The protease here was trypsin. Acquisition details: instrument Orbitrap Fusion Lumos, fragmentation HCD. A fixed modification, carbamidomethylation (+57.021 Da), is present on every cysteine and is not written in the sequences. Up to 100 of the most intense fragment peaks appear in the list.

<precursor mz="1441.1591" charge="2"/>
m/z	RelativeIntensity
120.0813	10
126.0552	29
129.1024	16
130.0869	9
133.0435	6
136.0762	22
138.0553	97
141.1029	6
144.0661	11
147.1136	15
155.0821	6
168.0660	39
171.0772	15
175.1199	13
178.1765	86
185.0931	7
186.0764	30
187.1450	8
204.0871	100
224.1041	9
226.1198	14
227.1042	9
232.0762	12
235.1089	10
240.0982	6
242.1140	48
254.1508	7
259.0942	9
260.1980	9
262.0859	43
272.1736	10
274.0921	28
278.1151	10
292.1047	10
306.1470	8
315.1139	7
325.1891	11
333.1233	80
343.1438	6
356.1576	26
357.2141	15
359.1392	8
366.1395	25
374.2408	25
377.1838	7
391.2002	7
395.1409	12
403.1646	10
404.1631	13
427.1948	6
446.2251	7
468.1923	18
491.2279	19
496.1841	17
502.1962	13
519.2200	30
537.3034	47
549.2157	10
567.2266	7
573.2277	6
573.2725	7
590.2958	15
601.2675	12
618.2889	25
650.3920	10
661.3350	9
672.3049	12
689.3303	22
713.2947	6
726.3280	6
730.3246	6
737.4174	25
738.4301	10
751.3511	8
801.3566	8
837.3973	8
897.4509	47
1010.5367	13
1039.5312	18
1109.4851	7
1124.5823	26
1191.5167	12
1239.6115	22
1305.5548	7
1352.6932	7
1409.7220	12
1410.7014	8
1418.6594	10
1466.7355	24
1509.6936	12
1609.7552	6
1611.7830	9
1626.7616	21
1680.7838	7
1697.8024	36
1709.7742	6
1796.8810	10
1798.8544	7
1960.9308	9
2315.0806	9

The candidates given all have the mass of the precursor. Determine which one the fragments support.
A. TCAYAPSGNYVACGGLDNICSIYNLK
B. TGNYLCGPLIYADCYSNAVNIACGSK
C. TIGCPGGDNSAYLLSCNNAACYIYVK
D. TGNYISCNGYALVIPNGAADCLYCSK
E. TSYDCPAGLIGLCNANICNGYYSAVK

The answer is A, TCAYAPSGNYVACGGLDNICSIYNLK. Looking at matched b and y ions, we get 21 for A, 1 for B, 2 for C, 2 for D and 1 for E.

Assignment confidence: 99%
Fragment matches: 147.1136 -> y1; 260.1980 -> y2; 374.2408 -> y3; 537.3034 -> y4; 650.3920 -> y5; 737.4174 -> y6; 897.4509 -> y7; 1010.5367 -> y8; 1124.5823 -> y9; 1239.6115 -> y10; 1352.6932 -> y11; 1409.7220 -> y12; 1466.7355 -> y13; 1626.7616 -> y14; 1697.8024 -> y15; 1796.8810 -> y16; 2315.0806 -> y21; 262.0859 -> b2; 333.1233 -> b3; 496.1841 -> b4; 567.2266 -> b5; 129.1024 -> y1-H2O; 130.0869 -> y1-NH3; 357.2141 -> y3-NH3; 1609.7552 -> y14-NH3; 1680.7838 -> y15-NH3; 315.1139 -> b3-H2O; 549.2157 -> b5-H2O; 468.1923 -> a4; 224.1041 -> int(PSG-H2O); 242.1140 -> int(PSG); 306.1470 -> int(AYA); 356.1576 -> int(PSGN); 377.1838 -> int(NYV); 391.2002 -> int(IYN); 395.1409 -> int(CAY); 519.2200 -> int(PSGNY); 618.2889 -> int(PSGNYV); 133.0435 -> imm(C(cam)); 136.0762 -> imm(Y)